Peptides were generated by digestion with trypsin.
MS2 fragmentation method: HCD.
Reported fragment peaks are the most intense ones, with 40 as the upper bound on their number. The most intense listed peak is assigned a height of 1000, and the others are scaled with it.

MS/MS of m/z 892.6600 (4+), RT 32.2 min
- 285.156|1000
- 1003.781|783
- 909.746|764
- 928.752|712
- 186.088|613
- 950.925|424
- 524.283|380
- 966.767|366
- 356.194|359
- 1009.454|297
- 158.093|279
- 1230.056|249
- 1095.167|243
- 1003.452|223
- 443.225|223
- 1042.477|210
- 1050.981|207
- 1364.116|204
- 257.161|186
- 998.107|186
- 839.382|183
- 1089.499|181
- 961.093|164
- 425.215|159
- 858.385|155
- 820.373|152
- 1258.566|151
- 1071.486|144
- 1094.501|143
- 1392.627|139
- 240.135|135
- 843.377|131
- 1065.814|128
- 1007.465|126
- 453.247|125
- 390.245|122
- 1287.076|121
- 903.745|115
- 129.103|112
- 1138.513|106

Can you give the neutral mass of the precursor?
3566.611 Da [(m/z − 1.00728) × 4].

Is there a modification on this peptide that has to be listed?
No, there is none to report.

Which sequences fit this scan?
  NAVASVQNGPGGGPSSSSIGSASKSDESSTEETDKSR | 99%

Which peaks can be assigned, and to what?
a2 at 158.093; b2 at 186.088; a3 at 257.161; b3 at 285.156; b4 at 356.194; y3 at 390.245; b5-H2O at 425.215; b5 at 443.225; b6-H2O at 524.283; y24^3 at 820.373; y25^3 at 839.382; y15^2 at 843.377; y26^3 at 858.385; y28^3 at 909.746; y29^3 at 928.752; y18^2 at 950.925; y30^3 at 966.767; y19^2 at 1007.465; y31^3 at 1009.454; y32^3 at 1042.477; y20^2 at 1050.981; y33^3 at 1071.486; y21^2 at 1094.501; y34^3 at 1095.167; y24^2 at 1230.056; y26^2 at 1287.076; y28^2 at 1364.116; y29^2 at 1392.627

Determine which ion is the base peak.
The signal at m/z 285.156 corresponds to b3, namely the first 3 residues (NAV), charge 1+.

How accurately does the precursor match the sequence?
A theoretical m/z of 892.6624 puts the error at -2.7 ppm.